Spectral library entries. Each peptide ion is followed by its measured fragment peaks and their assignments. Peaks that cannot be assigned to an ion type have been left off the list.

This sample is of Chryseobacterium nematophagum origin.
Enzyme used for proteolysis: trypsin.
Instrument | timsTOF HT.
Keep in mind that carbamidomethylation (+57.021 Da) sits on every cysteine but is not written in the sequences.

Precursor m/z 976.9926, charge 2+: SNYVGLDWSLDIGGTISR
262.150(25) y2
365.148(80) b3
464.210(89) b4
521.234(64) b5
590.328(100) y6
606.325(17) a6
616.299(36) b6-H2O
634.315(26) b6
703.414(75) y7
749.346(28) b7
818.436(77) y8
931.520(20) y9
967.976(39) parent-H2O(2+)
1018.555(98) y10
1204.627(61) y11
1319.660(65) y12
1489.763(78) y14
1588.827(51) y15
1751.892(43) y16
Probability correct: 99%

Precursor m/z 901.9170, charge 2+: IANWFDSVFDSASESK
299.173(17) b3
302.134(3) int(DSV)
372.169(6) int(ANW)
448.201(6) int(NWF)
450.219(16) y4
457.257(38) a4
468.224(6) b4-NH3
485.252(22) b4
519.238(11) int(ANWF)
521.253(9) y5
563.225(10) int(NWFD)
604.323(15) a5
608.290(26) y6
615.291(9) b5-NH3
632.320(30) b5
723.316(32) y7
730.314(11) b6-NH3
747.345(24) b6
801.348(9) y14-NH3(2+)
816.370(6) b7-H2O
817.355(5) b7-NH3
834.384(3) b7
870.386(100) y8
915.436(13) b8-H2O
933.447(9) b8
969.452(22) y9
1056.489(25) y10
1171.513(67) y11
1195.532(4) b10
1300.572(4) y12-H2O
1318.578(68) y12
1487.644(6) y13-NH3
1504.657(29) y13
1618.704(43) y14
1671.738(4) y15-H2O
1689.746(14) y15
Probability correct: 99%